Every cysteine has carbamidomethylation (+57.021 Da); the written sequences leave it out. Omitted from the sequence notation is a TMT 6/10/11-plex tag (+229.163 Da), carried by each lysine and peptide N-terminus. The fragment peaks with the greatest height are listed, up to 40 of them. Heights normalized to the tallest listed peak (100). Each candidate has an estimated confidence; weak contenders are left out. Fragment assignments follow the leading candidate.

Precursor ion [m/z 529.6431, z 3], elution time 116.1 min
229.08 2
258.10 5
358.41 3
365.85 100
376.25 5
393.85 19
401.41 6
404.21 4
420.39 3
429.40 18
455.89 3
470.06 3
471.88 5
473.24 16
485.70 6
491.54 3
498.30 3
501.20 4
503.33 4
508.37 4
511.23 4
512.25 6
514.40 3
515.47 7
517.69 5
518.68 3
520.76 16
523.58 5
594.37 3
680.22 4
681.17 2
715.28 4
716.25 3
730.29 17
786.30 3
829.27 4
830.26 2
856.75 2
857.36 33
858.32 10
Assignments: 376.25 y1 +K | 473.24 y2 +P | 730.29 y4 +PC | 365.85 y4(2+) | 520.76 y8(2+) | 715.28 b5 | 786.30 b6 +A | 393.85 b6(2+) | 857.36 b7 +A | 429.40 b7(2+) | 858.32 b7 13C
First choice: FGLPAAAPCPK (prob. 0.99)
Modifications: only the fixed ones; Molecular formula: C68[13C]8H121N15[15N]2O17S; Monoisotopic mass: 1585.9056 Da; Error: +1.2 ppm; Explained intensity: 69%; Protein: Cadherin EGF LAG seven-pass G-type receptor 2 (CELSR2, Q9HCU4); Measured neutral mass: 1585.907 Da; Residues the ladder does not order: F1-L3, P4-A5, P8-C9

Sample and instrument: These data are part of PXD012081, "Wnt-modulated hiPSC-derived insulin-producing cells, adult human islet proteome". Species of origin: Homo sapiens. Recorded for this sample: run type: fraction series; material: hiPSC-derived pancreatic endocrine cells and adult pancreatic islets (mixed in TMT pool); extract: basic pH reversed-phase peptide fraction. Proteins were digested with trypsin. Setup: Orbitrap Fusion, CID. Fragment tolerance: 0.5 m/z.